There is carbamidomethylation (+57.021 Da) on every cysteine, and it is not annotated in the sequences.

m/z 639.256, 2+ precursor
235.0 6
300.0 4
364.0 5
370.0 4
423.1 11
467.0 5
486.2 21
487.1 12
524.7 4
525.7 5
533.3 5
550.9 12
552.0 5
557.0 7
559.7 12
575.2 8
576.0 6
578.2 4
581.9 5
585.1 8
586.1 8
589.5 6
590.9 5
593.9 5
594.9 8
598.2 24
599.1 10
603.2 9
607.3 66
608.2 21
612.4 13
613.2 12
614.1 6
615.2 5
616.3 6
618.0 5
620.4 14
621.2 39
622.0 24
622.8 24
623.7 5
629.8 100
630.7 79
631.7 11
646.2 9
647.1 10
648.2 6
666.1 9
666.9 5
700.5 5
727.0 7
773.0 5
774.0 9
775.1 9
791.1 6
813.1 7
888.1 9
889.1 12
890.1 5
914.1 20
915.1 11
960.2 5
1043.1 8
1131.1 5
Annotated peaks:
423.1  y3+
550.9  y4+
666.1  y5+
813.1  y6+
914.1  y7+
1043.1  y8+
235.0  b2+
364.0  b3+
727.0  b6+
1131.1  b9+
593.9  b5-H2O+
629.8  prec-H2O++
552.0  y4+ iso1
666.9  y5+ iso1
915.1  y7+ iso1
Matches:
1. M[+15.9949]SETM[+15.9949]DQFEK (0.99)
Modifications: oxidation on M1 and oxidation on M5 | Chemical formula: C51H80N12O22S2 | Monoisotopic mass: 1276.4952 Da | Explained intensity: 26% | Bonds covered: 7 of 9 | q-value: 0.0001 | Measured neutral mass: 1276.497 Da | Residues the ladder does not order: M1-S2, F8-E9

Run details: Digestion protease: trypsin. Fragmentation used: CID. Expect fragment mass errors of up to 0.5 m/z.